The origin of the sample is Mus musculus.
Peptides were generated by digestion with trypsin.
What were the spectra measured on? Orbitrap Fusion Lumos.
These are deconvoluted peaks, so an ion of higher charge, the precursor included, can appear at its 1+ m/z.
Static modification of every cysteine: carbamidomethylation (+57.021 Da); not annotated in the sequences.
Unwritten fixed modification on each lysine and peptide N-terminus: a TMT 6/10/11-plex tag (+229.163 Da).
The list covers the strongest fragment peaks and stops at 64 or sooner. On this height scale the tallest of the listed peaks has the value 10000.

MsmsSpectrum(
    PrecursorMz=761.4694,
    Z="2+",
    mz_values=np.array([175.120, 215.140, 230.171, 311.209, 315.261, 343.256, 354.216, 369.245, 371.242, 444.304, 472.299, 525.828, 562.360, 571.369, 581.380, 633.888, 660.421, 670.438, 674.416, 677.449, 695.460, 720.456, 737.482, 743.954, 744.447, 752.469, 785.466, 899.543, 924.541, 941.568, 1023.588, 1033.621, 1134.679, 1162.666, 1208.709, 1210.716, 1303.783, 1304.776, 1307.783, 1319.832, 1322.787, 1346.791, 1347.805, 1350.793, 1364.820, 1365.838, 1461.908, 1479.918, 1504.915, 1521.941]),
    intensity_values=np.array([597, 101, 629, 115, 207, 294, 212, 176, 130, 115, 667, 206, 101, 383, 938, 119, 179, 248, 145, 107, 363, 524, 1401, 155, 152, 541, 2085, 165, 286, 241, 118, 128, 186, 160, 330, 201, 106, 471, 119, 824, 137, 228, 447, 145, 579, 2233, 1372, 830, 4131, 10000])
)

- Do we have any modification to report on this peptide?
  Yes, the peptide bears deamidation on Q2.

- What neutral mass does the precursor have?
  Mass (neutral) 1520.924 Da, computed as (m/z − 1.00728) × 2.

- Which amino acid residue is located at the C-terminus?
  R = arginine.

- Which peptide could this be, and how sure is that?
  1. LQ[Deamidated]VVDRPLPVR	99%

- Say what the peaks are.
  175.120 y1 +R; 371.242 y3 +PV; 581.380 y5 +PL; 737.482 y6 +R; 369.245 y6 2+; 525.828 y9 2+ +VVD; 343.256 b1 +L; 472.299 b2 +Q[Deamidated]; 571.369 b3 +V; 670.438 b4 +V; 785.466 b5 +D; 941.568 b6 +R; 674.416 b10 2+; 354.216 y3-NH3; 720.456 y6-NH3; 1033.621 y9-NH3; 1162.666 y10-NH3; 924.541 b6-NH3; 1134.679 b8-NH3; 315.261 a1; 444.304 a2; 752.469 precursor-H2O 2+; 1521.941 precursor; 230.171 whole tag

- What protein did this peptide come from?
  Fatty acid synthase (Fasn, P19096), residues 374 to 384.

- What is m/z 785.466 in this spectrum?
  m/z 785.466 is assigned as b5, that is, the first 5 residues (LQVVD), charge 1+.